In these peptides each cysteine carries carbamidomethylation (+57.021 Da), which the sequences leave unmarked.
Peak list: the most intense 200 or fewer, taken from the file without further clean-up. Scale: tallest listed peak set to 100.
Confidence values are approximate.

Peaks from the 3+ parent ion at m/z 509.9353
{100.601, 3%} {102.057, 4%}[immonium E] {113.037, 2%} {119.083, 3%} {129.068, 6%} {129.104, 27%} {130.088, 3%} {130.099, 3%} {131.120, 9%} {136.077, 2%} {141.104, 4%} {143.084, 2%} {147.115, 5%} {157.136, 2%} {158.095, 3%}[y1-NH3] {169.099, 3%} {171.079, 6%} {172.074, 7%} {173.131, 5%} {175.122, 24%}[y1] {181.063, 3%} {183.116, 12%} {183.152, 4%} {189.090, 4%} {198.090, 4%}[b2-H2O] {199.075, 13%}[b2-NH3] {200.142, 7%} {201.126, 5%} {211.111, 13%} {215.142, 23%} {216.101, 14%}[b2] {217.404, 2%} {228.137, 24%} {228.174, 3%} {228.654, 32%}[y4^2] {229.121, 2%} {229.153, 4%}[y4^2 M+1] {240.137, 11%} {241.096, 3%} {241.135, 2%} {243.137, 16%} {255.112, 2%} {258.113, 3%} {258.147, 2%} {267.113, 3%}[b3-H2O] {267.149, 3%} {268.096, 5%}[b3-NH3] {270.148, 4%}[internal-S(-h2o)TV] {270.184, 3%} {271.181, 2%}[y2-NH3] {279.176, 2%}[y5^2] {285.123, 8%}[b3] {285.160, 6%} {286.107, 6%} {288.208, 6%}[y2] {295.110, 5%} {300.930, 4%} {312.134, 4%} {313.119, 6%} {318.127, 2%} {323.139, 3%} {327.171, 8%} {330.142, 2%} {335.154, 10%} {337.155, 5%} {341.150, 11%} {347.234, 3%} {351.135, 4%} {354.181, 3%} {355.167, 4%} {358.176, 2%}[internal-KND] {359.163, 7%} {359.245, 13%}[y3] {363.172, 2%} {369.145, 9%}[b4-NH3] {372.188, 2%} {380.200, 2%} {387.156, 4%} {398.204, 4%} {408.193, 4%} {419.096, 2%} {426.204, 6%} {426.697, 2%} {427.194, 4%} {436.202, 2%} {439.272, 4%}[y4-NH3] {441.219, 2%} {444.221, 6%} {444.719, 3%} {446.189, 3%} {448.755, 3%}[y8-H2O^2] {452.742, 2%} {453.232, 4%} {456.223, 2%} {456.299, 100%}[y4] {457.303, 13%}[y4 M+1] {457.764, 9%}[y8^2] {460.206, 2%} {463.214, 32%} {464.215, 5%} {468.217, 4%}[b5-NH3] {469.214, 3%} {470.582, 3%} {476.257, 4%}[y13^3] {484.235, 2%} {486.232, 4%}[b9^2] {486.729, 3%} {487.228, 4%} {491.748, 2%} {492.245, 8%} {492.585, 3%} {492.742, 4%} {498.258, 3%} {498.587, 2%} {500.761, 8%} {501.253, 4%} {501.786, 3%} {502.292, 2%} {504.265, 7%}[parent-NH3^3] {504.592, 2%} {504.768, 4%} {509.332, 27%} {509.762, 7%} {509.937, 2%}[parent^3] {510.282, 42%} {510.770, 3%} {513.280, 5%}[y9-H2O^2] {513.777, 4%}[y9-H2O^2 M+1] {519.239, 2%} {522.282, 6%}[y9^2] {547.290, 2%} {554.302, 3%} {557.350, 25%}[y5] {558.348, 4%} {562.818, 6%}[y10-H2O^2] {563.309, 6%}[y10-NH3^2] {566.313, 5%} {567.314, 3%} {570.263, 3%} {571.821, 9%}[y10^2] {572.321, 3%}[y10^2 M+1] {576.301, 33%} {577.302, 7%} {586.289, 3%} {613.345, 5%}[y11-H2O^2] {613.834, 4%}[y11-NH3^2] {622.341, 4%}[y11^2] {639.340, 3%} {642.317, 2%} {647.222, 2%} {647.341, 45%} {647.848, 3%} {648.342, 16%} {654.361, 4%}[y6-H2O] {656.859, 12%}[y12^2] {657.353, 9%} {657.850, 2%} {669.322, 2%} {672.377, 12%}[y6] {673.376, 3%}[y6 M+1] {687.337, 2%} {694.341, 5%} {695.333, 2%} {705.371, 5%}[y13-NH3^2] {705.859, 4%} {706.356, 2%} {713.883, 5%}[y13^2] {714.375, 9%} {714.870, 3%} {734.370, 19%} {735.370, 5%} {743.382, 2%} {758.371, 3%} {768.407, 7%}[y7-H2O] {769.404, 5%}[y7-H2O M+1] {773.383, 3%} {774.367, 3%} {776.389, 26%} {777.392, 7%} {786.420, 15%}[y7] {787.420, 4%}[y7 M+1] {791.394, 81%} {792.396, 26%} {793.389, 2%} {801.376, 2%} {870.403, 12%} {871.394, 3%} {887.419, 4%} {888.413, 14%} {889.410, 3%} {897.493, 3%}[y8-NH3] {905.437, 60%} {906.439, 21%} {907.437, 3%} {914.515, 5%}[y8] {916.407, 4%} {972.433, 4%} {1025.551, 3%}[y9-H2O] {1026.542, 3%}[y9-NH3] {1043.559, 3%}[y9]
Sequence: TNS(-h2o)TVEKNDTPAIR
Confidence: very low, 35%
Next best: TNST(-h2o)VEKNDTPAIR (very low, 35%); TNSTVE(-h2o)KNDTPAIR (very low, 20%)
These differ only in where the modification sits.
From protein: Large ribosomal subunit protein uL30 (rpmD, A0A1D2L5G8); Taxon: Brochothrix thermosphacta

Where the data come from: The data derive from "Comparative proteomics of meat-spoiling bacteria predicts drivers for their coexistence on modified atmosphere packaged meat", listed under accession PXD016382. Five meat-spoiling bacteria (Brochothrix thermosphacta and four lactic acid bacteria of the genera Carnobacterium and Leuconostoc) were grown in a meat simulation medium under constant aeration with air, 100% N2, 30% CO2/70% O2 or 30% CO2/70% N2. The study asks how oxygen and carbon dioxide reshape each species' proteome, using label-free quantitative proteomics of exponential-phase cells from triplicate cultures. Experimental condition: material: bacterial cells; medium: meat simulation medium; time: exponential growth phase. Enzyme: trypsin. Acquisition details: instrument Q Exactive HF-X, fragmentation HCD.